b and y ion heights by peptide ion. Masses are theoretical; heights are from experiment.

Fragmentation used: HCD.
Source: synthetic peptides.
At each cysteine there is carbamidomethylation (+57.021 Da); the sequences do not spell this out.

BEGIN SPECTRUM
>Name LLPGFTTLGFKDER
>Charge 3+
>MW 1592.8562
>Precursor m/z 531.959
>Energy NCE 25
m/z	norm. int.	Annotation
175.119	1.35	y1
227.175	18.69	b2
274.145	0.20	y4++
304.162	18.93	y2
324.228	0.11	b3
347.680	0.30	y5++
376.190	0.70	y6++
419.188	1.11	y3
432.732	0.23	y7++
483.256	0.54	y8++
533.780	3.69	y9++
547.283	1.06	y4
607.314	5.64	y10++
635.825	12.76	y11++
684.351	100.00	y12++
694.352	0.73	y5
740.893	0.91	y13++
751.373	3.26	y6
864.457	1.21	y7
965.505	0.94	y8
1066.553	1.06	y9
1213.621	0.13	y10
1270.643	0.16	y11
END SPECTRUM

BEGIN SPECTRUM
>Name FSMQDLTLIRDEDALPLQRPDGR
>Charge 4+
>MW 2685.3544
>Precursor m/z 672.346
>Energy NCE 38
m/z	norm. int.	Annotation
175.119	13.15	y1
232.140	100.00	y2
235.108	46.73	b2
366.148	4.73	b3
444.220	10.25	y4
469.762	18.58	y8++
526.304	3.08	y9++
546.617	6.46	y14+++
561.823	56.49	y10++
584.311	8.43	y15+++
619.336	7.70	y11++
622.006	11.44	y16+++
655.689	25.15	y17+++
683.857	9.07	y12++
693.383	44.07	y18+++
731.726	57.47	y19+++
741.371	6.09	y13++
774.412	61.96	y20+++
818.092	63.28	y21+++
819.081	24.88	b21+++
819.421	6.22	y14++
938.517	5.73	y8
END SPECTRUM

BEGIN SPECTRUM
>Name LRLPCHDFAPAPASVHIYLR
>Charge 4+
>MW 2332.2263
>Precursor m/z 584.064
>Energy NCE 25
m/z	norm. int.	Annotation
175.119	3.22	y1
270.192	1.68	b2
288.203	1.72	y2
351.208	22.89	y5++
376.217	1.57	y10+++
383.277	1.94	b3
389.213	16.10	b6++
400.742	2.81	y6++
408.568	13.82	y11+++
432.247	1.19	y12+++
444.259	3.46	y7++
446.727	69.92	b7++
451.266	10.31	y3
459.236	0.99	b12+++
479.777	0.67	y8++
482.915	0.87	b13+++
520.261	46.73	b8++
528.303	54.10	y9++
555.779	91.70	b9++
563.822	9.11	y10++
564.350	18.84	y4
590.635	15.20	b16+++
604.306	2.99	b10++
612.348	100.00	y11++
628.330	4.61	b17+++
639.824	19.60	b11++
647.867	22.86	y12++
650.993	1.73	y17+++
688.688	1.91	y18+++
701.409	14.99	y5
720.379	1.22	b19+++
721.401	13.21	y13++
723.869	5.21	b13++
767.385	6.21	b14++
777.419	2.85	b6
778.915	9.89	y14++
800.478	1.71	y6
816.919	3.01	b15++
887.510	2.70	y7
958.547	1.54	y8
1055.600	6.62	y9
1110.551	3.77	b9
1110.578	3.77	y19++
1126.637	0.94	y10
1223.690	1.23	y11
END SPECTRUM

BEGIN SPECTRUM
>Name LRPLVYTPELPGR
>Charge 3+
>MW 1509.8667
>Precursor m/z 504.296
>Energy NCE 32
m/z	norm. int.	Annotation
165.100	1.36	y3++
175.119	4.70	y1
221.642	0.99	y4++
232.140	1.84	y2
270.192	5.26	b2
290.202	0.94	b5++
329.193	32.93	y3
334.690	65.28	y6++
371.734	3.69	b6++
385.214	4.22	y7++
422.258	9.67	b7++
442.277	34.11	y4
480.329	10.82	b4
571.320	24.96	y5
579.398	55.81	b5
668.373	100.00	y6
742.461	44.53	b6
769.420	7.75	y7
843.509	21.55	b7
932.484	2.25	y8
1069.604	4.95	b9
END SPECTRUM

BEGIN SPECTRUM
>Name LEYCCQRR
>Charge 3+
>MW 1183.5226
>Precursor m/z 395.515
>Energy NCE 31
m/z	norm. int.	Annotation
175.119	11.00	y1
243.134	7.35	b2
310.158	3.35	y4++
390.174	12.67	y5++
471.705	100.00	y6++
536.227	96.68	y7++
END SPECTRUM

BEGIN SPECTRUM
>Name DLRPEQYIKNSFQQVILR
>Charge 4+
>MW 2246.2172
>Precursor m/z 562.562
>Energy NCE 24
m/z	norm. int.	Annotation
175.119	10.84	y1
201.147	3.29	y3++
229.118	7.64	b2
250.681	7.04	y4++
288.203	24.23	y2
306.161	1.56	b5++
314.711	5.63	y5++
370.190	15.31	b6++
378.740	7.94	y6++
385.219	16.02	b3
401.287	100.00	y3
448.902	4.13	b11+++
451.722	15.08	b7++
497.925	5.30	b12+++
500.355	93.75	y4
508.264	8.02	b8++
540.611	24.61	b13+++
583.297	18.90	b14+++
616.320	9.39	b15+++
616.859	7.00	y10++
628.414	84.13	y5
629.333	5.02	b10++
672.849	69.78	b11++
673.709	8.09	y16+++
739.373	18.24	b6
746.383	61.87	b12++
756.473	21.08	y6
810.412	27.39	b13++
874.442	26.46	b14++
902.437	14.67	b7
923.976	4.43	b15++
1015.521	32.93	b8
END SPECTRUM

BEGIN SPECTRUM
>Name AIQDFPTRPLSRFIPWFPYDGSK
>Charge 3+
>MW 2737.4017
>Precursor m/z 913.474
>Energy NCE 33
m/z	norm. int.	Annotation
147.113	34.13	y1
185.128	12.30	b2
234.145	26.68	y2
291.166	100.00	y3
313.187	7.60	b3
406.193	29.54	y4
428.214	12.38	b4
548.759	5.94	y9++
569.257	9.31	y5
666.309	68.85	y6
691.881	18.58	b12++
765.415	19.42	b13++
813.378	12.27	y7
821.957	23.69	b14++
905.470	7.08	y15++
929.484	7.51	b8
963.523	30.15	b16++
1037.057	77.54	b17++
1082.571	12.23	y18++
1096.510	19.31	y9
1156.105	13.09	y19++
1167.115	13.90	b19++
1213.618	10.53	y20++
1224.629	69.38	b20++
1253.139	17.90	b21++
1277.647	13.31	y21++
1296.655	12.59	b22++
END SPECTRUM

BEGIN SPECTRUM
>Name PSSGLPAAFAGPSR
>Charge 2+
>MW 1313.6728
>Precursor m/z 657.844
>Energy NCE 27
m/z	norm. int.	Annotation
175.119	0.56	y1
185.092	6.79	b2
272.124	2.73	b3
329.146	9.95	b4
359.204	0.88	y3
416.225	2.69	y4
437.233	6.08	y9++
442.230	23.19	b5
487.262	3.00	y5
493.775	0.65	y10++
539.282	1.18	b6
610.320	1.11	b7
634.331	4.56	y6
681.357	1.08	b8
705.368	4.07	y7
776.405	3.29	y8
828.425	0.66	b9
873.458	100.00	y9
899.462	0.67	b10
986.542	2.43	y10
1043.563	4.35	y11
1130.595	10.73	y12
1217.627	6.58	y13
END SPECTRUM

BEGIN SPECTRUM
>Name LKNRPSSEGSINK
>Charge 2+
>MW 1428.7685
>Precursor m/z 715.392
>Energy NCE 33
m/z	norm. int.	Annotation
147.113	29.00	y1
242.186	8.10	b2
261.156	100.00	y2
374.240	11.13	y3
461.272	9.31	y4
512.330	18.65	b4
518.293	24.07	y5
528.775	39.65	b10++
585.317	27.93	b11++
594.802	14.36	y11++
642.339	60.64	b12++
658.849	8.46	y12++
912.490	31.18	b8
918.453	19.92	y9
969.511	16.22	b9
1056.543	33.03	b10
1169.627	74.22	b11
1188.597	11.30	y11
1283.670	37.72	b12
END SPECTRUM

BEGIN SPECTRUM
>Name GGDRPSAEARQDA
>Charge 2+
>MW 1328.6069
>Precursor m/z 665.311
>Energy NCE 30
m/z	norm. int.	Annotation
205.082	5.18	y2
386.178	31.76	b4
472.725	6.85	y9++
499.244	20.43	b10++
550.776	66.46	y10++
560.279	40.11	y5
563.273	6.99	b11++
620.787	100.00	b12++
770.343	38.26	b8
944.443	45.46	y9
END SPECTRUM